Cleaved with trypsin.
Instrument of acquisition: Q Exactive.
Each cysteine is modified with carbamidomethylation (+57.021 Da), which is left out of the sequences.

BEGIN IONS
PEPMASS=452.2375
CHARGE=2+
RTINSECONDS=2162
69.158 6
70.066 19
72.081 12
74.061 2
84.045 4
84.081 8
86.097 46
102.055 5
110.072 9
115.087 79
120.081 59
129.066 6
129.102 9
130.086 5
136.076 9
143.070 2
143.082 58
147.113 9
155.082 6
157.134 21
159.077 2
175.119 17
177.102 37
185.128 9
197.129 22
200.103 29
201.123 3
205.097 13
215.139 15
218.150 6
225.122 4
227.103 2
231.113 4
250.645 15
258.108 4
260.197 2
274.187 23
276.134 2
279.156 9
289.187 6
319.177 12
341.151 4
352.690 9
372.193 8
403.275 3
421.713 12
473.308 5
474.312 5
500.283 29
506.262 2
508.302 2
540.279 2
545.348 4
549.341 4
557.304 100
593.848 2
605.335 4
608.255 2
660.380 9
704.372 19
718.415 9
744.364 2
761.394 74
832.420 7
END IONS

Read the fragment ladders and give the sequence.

From precursor m/z 452.2375 and charge 2+, the neutral mass comes to 902.460 Da.

y ions: C-terminus first, starting mass water plus a proton (19.018):
y1 175.119: +156.101 = R
y2 274.187: +99.068 = V
y4 500.283: +226.096 = a gap consistent with E + P
y5 557.304: +57.021 = G
y6 704.372: +147.068 = F
y7 761.394: +57.022 = G
Between the last y ion and the whole peptide (MH+): 142.07 = a mass that would fit A + A

b ladder from the N-terminus, baseline proton = 1.007:
b2 143.082: +142.075 = a mass that would fit A + A
b3 200.103: +57.021 = G

These steps get as far as [142.075 Da]GFG[226.096 Da]VR, leaving the gaps open.

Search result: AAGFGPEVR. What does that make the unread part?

The gap of 142.075 is AA, calculated 142.074.
The gap of 226.096 is PE, calculated 226.095.
The whole peptide comes to 902.461 Da, against 902.460 measured.

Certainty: near certain, 99%
Explained peaks:
70.066,Imm-P
72.081,Imm-V
84.045,Imm-E-18
102.055,Imm-E
115.087,a(2)
120.081,Imm-F
129.066,internal AG
143.082,b(2)
155.082,internal GP
175.119,y(1)
177.102,internal GF-28
200.103,b(3)
205.097,internal GF
227.103,internal PE
250.645,y(4)^2
274.187,y(2)
276.134,internal AGF
279.156,y(5)^2
352.690,y(6)^2
372.193,y(7)-18^2
500.283,y(4)
540.279,y(5)-17
557.304,y(5)
704.372,y(6)
744.364,y(7)-17
761.394,y(7)